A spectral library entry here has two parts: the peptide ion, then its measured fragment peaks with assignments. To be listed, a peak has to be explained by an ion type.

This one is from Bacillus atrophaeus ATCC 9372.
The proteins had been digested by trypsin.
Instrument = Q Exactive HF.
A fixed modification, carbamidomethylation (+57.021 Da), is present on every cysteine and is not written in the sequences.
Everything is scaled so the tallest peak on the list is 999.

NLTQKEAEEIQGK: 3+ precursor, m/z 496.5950
200.139/999[a(2)] 129.102/366[y(1)-H2O] 228.134/167[b(2)] 903.445/139[y(8)] 1031.537/117[y(9)] 204.134/116[y(2)] 147.113/105[y(1)] 630.821/101[y(11)²⁺] 130.086/101[y(1)-NH3] 445.274/100[y(4)]
574.317/98[y(5)] 516.277/96[y(9)²⁺] 315.166/88[y(3)-NH3] 622.301/87[y(11)-NH3²⁺] 332.192/79[y(3)] 774.400/77[y(7)] 571.791/67[y(10)-NH3²⁺] 703.353/59[y(6)] 314.181/57[y(3)-H2O] 571.294/42[y(10)-H2O²⁺]
Match probability: 99%

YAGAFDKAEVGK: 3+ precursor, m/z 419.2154
136.076/999[Y immonium] 207.112/326[a(2)] 120.081/310[F immonium] 129.102/209[y(1)-H2O] 129.066/162[internal AG] 204.134/158[y(2)] 511.270/140[y(10)²⁺] 147.112/123[y(1)] 546.785/111[y(11)²⁺] 447.239/110[y(8)²⁺]
746.400/106[y(7)] 503.280/85[y(5)] 235.107/80[b(2)] 631.379/80[y(6)] 893.466/72[y(8)] 303.202/68[y(3)] 130.086/66[y(1)-NH3] 101.071/52[internal AG-CO] 482.758/50[y(9)²⁺] 200.102/41[internal AGA]
102.055/40[E immonium] 186.123/39[y(2)-H2O] 263.102/33[internal FD] 432.242/33[y(4)] 244.128/28[internal DK] 373.704/20[y(7)²⁺]
Match probability: 99%

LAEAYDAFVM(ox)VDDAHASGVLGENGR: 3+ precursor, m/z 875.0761
185.128/999[b(2)] 888.456/832[y(9)] 959.488/774[y(10)] 822.378/628[y(16)²⁺] 871.916/609[y(17)²⁺] 314.171/600[b(3)] 1167.577/567[y(12)] 1038.461/565[y(20)²⁺] 945.439/541[y(18)²⁺] 1096.543/516[y(11)]
532.243/489[y(5)] 1397.623/454[y(14)] 272.123/427[internal AEA] 645.323/414[y(6)] 949.460/413[y(19)-CH4SO²⁺ isotope] 1119.994/404[y(21)²⁺] 913.433/384[y(18)-CH4SO²⁺] 840.407/366[y(17)-CH4SO²⁺ isotope] 801.408/357[y(8)] 350.134/320[internal AYD]
385.207/315[b(4)] 1088.000/300[y(21)-CH4SO²⁺] 980.956/283[y(19)²⁺] 948.962/272[y(19)-CH4SO²⁺] 1282.620/225[y(13)] 334.139/224[internal DAF] 839.911/217[y(17)-CH4SO²⁺] 1496.684/209[y(15)] 346.182/200[y(3)]
Match probability: 99%